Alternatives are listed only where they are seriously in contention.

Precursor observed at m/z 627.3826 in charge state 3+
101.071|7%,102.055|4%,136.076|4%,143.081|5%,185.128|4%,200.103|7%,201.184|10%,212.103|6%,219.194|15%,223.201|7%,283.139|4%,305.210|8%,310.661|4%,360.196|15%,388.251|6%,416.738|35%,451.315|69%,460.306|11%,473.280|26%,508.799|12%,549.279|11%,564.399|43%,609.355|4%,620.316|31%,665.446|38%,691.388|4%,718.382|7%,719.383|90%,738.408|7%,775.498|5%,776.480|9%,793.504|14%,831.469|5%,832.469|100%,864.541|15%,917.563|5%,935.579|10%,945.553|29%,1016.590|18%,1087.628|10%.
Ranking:
#1 [iTRAQ8plex]-EDAVLLAAQTLK[iTRAQ8plex] [99%]
Modified residues: an iTRAQ 8-plex tag on the N-terminus and an iTRAQ 8-plex tag on K12 | Molecular formula: C70[13C]14H146N20[15N]2O25 | Calculated mass: 1879.1240 Da | Error: +1.1 ppm | Bonds covered: 10 of 11 | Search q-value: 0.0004 | Neutral mass: 1879.126 Da
Assigned peaks: 101.071 = immonium Q, 102.055 = immonium E, 143.081 = int(AA), 185.128 = int(LA), 200.103 = int(AQ), 305.210 = whole tag, 388.251 = y4-H2O++, 451.315 = y1, 549.279 = b2, 564.399 = y2, 620.316 = b3, 665.446 = y3, 691.388 = a4, 719.383 = b4, 775.498 = y4-H2O, 776.480 = y4-NH3, 793.504 = y4, 832.469 = b5, 864.541 = y5, 917.563 = y6-H2O, 935.579 = y6, 945.553 = b6, 1016.590 = b7, 1087.628 = b8

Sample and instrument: Origin (species): Phaeodactylum tricornutum. Experimental condition: material: cells. Enzyme: trypsin. Data acquired on LTQ Orbitrap Velos.